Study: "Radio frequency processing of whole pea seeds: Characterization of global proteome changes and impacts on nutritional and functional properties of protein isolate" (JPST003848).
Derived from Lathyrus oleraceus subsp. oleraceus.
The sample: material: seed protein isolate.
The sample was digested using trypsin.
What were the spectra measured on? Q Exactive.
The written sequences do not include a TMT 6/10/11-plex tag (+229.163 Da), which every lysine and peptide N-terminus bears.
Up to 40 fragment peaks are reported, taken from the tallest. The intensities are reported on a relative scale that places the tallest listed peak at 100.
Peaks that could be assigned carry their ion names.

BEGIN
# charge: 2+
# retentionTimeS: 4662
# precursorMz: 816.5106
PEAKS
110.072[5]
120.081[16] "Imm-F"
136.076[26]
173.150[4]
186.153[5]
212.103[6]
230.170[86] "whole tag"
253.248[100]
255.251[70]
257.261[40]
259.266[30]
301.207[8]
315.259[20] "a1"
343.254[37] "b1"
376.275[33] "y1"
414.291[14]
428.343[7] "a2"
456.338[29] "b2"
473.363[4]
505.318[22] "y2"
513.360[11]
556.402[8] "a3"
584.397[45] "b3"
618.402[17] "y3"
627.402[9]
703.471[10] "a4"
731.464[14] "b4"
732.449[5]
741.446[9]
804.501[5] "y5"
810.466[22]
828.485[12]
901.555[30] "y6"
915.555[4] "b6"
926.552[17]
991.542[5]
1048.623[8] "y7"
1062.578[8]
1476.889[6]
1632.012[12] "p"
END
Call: LLQFPSVLEK (confident)
Modified residues: only the fixed ones
Matched intensity: 49%
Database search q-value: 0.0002
Observed mass: 1631.007 Da
Order not fixed by the main ion series: none
Probably co-isolated: AIVNNSYAYFFPPNIEK (3+, m/z 815.78): b2 = 414.291 | b3 = 513.360 | b4 = 627.402 | y4 = 732.449 | b5 = 741.446 | y6 = 926.552 | b7 = 991.542 | b8 = 1062.578